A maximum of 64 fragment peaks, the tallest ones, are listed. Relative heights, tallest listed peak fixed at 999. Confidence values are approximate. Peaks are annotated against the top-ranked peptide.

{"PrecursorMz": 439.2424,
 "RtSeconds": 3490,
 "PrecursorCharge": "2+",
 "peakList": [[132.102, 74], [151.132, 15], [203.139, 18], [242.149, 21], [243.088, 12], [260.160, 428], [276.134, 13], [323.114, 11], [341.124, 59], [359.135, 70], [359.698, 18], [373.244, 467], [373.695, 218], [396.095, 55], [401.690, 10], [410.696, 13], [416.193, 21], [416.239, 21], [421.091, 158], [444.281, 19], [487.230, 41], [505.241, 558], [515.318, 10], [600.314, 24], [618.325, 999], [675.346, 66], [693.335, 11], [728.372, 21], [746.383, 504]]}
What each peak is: 132.102 y(1), 203.139 y(2), 260.160 y(3), 373.244 y(4), 444.281 y(5), 515.318 y(6), 276.134 b(2), 505.241 b(5), 618.325 b(6), 675.346 b(7), 746.383 b(8), 242.149 y(3)-H2O, 416.193 b(4)-H2O, 487.230 b(5)-H2O, 600.314 b(6)-H2O, 728.372 b(8)-H2O
Top hit: FQSAAIGAL (probable, 95%)
Modifications: none | Monoisotopic mass: 876.4705 Da | Precursor error: -0.3 ppm | Share of listed intensity explained: 83% | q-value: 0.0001 | Order not fixed by the main ion series: F1-Q2

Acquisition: The specimen is from Homo sapiens. Recorded for this sample: material: CD34-enriched hematopoietic progenitor cells from mobilized blood; clinical group: benign (no hematological malignancy); extract: HLA class I peptides (W6/32 immunoaffinity); method: nano-LC-MS/MS, Orbitrap Fusion Lumos, CID, positive. Protease: none. For these spectra the fragmentation method was CID.